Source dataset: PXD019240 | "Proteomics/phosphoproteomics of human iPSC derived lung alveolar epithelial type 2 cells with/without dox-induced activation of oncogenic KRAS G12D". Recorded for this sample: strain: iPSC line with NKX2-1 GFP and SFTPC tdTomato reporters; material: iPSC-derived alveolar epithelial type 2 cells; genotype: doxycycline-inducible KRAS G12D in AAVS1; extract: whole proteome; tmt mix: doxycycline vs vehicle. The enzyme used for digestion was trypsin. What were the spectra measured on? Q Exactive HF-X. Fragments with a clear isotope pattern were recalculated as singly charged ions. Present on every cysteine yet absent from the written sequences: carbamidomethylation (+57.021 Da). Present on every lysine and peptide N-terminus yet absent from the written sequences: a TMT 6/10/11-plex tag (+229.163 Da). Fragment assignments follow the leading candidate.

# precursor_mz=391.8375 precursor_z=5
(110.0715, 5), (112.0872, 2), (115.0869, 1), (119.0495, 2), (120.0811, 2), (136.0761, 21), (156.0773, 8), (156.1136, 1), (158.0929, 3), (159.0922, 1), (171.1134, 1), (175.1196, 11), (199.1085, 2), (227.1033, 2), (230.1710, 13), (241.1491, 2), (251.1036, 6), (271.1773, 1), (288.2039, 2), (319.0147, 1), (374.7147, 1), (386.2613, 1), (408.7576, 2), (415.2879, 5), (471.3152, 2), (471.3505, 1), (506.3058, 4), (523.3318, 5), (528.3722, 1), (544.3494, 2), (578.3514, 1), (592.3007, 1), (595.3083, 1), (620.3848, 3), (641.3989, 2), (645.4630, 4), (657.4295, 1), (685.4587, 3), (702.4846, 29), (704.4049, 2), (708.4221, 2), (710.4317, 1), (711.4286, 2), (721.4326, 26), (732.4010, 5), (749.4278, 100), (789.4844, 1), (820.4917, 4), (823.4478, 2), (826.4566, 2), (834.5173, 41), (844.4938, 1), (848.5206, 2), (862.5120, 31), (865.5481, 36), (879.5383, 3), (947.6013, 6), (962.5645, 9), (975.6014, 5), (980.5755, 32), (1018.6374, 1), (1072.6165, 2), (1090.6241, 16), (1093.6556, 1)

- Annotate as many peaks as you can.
  * 110.07 = immonium H
* 112.09 = immonium R-NH3
* 136.08 = immonium Y
* 158.09 = y1-NH3
* 175.12 = y1
* 199.11 = internal PE-CO
* 227.10 = internal PE
* 230.17 = whole tag
* 271.18 = y2-NH3
* 288.20 = y2
* 415.29 = internal GK
* 471.35 = internal KL
* 506.31 = b2-NH3
* 523.33 = b2
* 528.37 = internal GKL
* 578.35 = internal YGK
* 620.38 = b3
* 645.46 = y3
* 685.46 = y4-NH3
* 702.48 = y4
* 721.43 = a4
* 732.40 = b4-NH3
* 749.43 = b4
* 834.52 = a5
* 844.49 = b5-H2O
* 848.52 = y5-NH3
* 862.51 = b5
* 865.55 = y5
* 947.60 = a6
* 962.56 = y6-H2O
* 975.60 = b6
* 980.58 = y6
* 1072.62 = b7-H2O
* 1090.62 = b7
* 1093.66 = y7

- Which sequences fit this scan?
    HRPELIDYGKLR	99%

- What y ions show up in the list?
  y1, y2, y3, y4, y5, y6 and y7.

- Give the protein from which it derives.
  Alpha-actinin-1 (ACTN1, P12814), residues 186 to 197.

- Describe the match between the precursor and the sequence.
  From the calculated m/z, 391.8376, an error of -0.4 ppm follows.

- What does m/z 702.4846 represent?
  The peak at m/z 702.4846 is assigned to y4, which represents the last 4 residues (GKLR), charge 1+.